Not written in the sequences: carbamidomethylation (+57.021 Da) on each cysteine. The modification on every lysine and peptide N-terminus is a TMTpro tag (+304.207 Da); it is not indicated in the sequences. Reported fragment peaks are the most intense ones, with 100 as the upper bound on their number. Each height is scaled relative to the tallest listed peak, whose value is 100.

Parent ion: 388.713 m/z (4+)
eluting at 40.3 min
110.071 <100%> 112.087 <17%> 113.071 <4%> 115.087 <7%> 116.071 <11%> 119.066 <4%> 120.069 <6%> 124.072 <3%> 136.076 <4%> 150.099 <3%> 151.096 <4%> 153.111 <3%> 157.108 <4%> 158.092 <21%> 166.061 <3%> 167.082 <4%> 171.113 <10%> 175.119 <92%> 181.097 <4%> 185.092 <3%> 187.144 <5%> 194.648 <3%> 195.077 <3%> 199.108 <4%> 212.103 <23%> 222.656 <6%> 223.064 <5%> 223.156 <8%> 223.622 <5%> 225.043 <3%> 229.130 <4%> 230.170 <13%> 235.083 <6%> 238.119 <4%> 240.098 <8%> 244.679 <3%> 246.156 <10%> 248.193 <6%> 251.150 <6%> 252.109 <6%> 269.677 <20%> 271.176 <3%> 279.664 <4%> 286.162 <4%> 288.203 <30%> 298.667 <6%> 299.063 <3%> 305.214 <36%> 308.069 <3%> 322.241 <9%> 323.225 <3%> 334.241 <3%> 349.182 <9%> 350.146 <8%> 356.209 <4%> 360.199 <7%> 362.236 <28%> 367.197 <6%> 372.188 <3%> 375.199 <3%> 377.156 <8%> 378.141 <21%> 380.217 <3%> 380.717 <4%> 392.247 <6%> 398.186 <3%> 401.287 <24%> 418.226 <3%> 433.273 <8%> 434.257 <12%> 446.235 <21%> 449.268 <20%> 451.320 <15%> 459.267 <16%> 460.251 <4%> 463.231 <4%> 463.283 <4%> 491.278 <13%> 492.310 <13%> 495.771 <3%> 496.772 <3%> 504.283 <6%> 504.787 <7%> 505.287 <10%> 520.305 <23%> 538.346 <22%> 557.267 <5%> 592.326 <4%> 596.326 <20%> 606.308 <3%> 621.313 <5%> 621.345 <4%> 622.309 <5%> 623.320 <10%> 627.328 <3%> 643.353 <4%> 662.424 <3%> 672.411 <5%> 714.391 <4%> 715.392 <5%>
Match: GETLNHHVNAR
Conf.: secure
Next best: nothing close
PTMs: only the fixed ones | Backbone bonds with an ion: 9 of 10 | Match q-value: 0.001 | Organism: Homo sapiens | Measured neutral mass: 1550.823 Da | Order taken from the database: L4-N5
Fragment assignments:
110.071	H immonium
112.087	R-NH3 immonium
157.108	y1-H2O
158.092	y1-NH3
175.119	y1
229.130	y2-NH3
246.156	y2
298.667	y5++
305.214	whole tag
334.241	a1
360.199	y3
362.236	b1
367.197	y6++
459.267	y4
463.283	a2
491.278	b2
592.326	b3
596.326	y5

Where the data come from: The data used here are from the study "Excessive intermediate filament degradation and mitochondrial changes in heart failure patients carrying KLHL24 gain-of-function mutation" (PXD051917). The specimen is from Homo sapiens. Digested with trypsin. Tandem mass spectra were obtained on Orbitrap Exploris 480 by means of HCD fragmentation.